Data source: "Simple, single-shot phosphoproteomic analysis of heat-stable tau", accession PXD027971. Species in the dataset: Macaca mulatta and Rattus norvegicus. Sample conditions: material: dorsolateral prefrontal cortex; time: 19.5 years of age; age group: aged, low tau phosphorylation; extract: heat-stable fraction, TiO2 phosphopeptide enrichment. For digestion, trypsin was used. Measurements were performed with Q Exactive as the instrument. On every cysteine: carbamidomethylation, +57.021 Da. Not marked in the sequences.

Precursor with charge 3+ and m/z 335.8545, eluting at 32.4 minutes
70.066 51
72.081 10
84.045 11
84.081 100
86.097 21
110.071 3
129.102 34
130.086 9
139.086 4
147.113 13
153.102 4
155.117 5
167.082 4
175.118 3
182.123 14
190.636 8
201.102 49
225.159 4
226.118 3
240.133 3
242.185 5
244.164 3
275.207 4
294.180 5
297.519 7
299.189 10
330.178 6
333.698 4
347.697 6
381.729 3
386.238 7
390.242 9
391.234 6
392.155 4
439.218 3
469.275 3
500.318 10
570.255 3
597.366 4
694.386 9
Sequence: KLS[Phospho]PPQKK, 0.99
Molecular formula: C42H77N12O14P | Error: -0.3 ppm | Cleavages seen: 5 of 7 | Residues the ladder does not order: K1-L2, P5-Q6
What each peak is: 70.066 [imm(P)], 84.045 [imm(Q-NH3)], 84.081 [imm(K-NH3)], 86.097 [imm(L/I)], 129.102 [y1-H2O], 130.086 [y1-NH3], 147.113 [y1], 225.159 [b2-NH3], 242.185 [b2], 275.207 [y2], 299.189 [y5^2], 330.178 [precursor-NH3^3], 333.698 [y6-H3PO4^2], 386.238 [y3-NH3], 390.242 [y7-H3PO4^2], 392.155 [b3-NH3], 500.318 [y4], 597.366 [y5]